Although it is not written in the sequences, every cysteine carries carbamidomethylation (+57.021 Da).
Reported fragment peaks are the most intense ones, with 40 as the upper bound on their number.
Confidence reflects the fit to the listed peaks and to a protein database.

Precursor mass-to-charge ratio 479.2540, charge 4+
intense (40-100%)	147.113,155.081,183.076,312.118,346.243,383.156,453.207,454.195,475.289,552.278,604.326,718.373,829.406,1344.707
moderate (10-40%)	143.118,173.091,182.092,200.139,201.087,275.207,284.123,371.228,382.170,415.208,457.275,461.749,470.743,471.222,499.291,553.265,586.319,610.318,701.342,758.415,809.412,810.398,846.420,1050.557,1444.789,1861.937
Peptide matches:
#1 QAEAAVKEIQQNEEAKK (99%)
Calculated mass: 1912.9854 Da | Matched intensity: 81% | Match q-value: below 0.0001 | From protein: Maintenance of telomere capping protein 1 (SMACR_00555, A0A8S9A306) | Residues: 227-243 | Neutral mass: 1912.987 Da | Stretches of unproven order: Q1-A5, K7-Q10
Fragment matches: {"y1": 147.113, "internal AE-CO": 173.091, "b2-H2O": 182.092, "b2-NH3": 183.076, "internal AK": 200.139, "internal AE": 201.087, "y2": 275.207, "b3-NH3": 312.118, "y3": 346.243, "internal KEI": 371.228, "b4-H2O": 382.170, "b4-NH3": 383.156, "y7-NH3^2+": 415.208, "b5-H2O": 453.207, "b5-NH3": 454.195, "y4-H2O": 457.275, "b9-H2O^2+": 461.749, "b5": 471.222, "y4": 475.289, "b6-H2O": 552.278, "b6-NH3": 553.265, "y5-H2O": 586.319, "y5": 604.326, "y6-NH3": 701.342, "y6": 718.373, "b8-H2O": 809.412, "b8-NH3": 810.398, "y7-NH3": 829.406, "y7": 846.420, "b10-H2O": 1050.557, "y11": 1344.707}

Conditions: Sample species: Sordaria macrospora. The sample: strain: R19027 (wild type); genotype: wild type; genome: PRJNA391581; material: mycelium; time: 7 days; medium: BMM liquid medium; method: trypsin digestion, pH 8. Cleavage enzyme: trypsin.